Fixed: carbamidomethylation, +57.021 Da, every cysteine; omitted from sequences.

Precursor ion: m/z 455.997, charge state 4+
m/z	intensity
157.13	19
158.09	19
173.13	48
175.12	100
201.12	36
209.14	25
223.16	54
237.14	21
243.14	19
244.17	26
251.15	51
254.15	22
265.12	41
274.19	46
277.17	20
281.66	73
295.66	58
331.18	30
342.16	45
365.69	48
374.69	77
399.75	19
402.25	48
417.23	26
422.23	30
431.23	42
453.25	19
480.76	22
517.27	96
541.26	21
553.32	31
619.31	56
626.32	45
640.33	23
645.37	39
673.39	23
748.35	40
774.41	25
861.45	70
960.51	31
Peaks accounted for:
y1-NH3 158.09
int. SI-CO 173.13
y1 175.12
int. SI 201.12
a2 223.16
b2 251.15
b5 2+ 295.66
b6 2+ 331.18
b7-H2O 2+ 365.69
b7 2+ 374.69
y3 402.25
b8-H2O 2+ 422.23
b8 2+ 431.23
b4 453.25
b9 2+ 480.76
y4 517.27
y5 645.37
y6 774.41
Top candidate: HITTHASIVSEKDNLR
Estimated probability: 0.99
Modified residues: none
Calculated monoisotopic mass: 1819.9541 Da
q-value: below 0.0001
Observed mass: 1819.959 Da

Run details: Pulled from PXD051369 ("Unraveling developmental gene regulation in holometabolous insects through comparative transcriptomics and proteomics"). Sample species: Bombyx mori. Conditions of this sample: material: whole animal; time: pupa, day 3 post-pupation; stage: pupa. The protease used was trypsin. For these measurements the instrument was Orbitrap Exploris 480 and fragmentation was done by HCD.